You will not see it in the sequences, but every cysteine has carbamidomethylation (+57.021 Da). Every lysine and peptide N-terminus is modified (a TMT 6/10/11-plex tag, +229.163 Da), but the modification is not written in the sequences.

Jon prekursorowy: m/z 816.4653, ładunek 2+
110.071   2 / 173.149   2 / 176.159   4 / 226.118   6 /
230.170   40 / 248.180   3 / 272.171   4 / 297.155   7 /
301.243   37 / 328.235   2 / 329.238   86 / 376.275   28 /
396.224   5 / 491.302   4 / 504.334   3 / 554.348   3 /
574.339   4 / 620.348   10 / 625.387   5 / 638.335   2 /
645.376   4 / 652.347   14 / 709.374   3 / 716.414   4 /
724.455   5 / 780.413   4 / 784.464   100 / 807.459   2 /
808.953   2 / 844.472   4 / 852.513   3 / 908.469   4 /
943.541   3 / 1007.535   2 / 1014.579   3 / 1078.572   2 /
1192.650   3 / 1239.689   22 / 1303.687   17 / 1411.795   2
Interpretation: VPQAVQAAM[+15.9949]DK
ID confidence: very high, 99%
Elemental formula: C65[13C]8H124N16[15N]2O21S
Monoisotopic mass: 1630.9118 Da
Matched intensity: 95%
Bond coverage: 9 of 10
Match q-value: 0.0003
From protein: Pyruvate:ferredoxin oxidoreductase (nifJ, A0ABX6NC80)
Order not fixed by the main ion series: P2-Q3
Assignments: y1 +K (376.275); y2 +D (491.302); y3 +M[+15.9949] (638.335); y4 +A (709.374); y5 +A (780.413); y6 +Q (908.469); y7 +V (1007.535); y8 +A (1078.572); y10 +PQ (1303.687); y10^2 (652.347); b1 +V (329.238); b3 +PQ (554.348); b4 +A (625.387); b5 +V (724.455); b6 +Q (852.513); y3-64 (574.339); y4-64 (645.376); y5-64 (716.414); y6-64 (844.472); y7-64 (943.541); y8-64 (1014.579); y10-64 (1239.689); y10-64^2 (620.348); b10-64 (1192.650); a1 (301.243); parent-64^2 (784.464); parent-18^2 (807.459); PQ internal (226.118); PQA internal (297.155); PQAV internal (396.224); intact tag (230.170)

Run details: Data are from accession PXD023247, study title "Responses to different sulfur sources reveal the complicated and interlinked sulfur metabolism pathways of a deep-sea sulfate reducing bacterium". The biological material was derived from Oceanidesulfovibrio marinus. Experimental condition: run type: fraction series; strain: CS1; material: cells. Digestion protease: trypsin. Precursors were fragmented using HCD; instrument: Q Exactive Plus.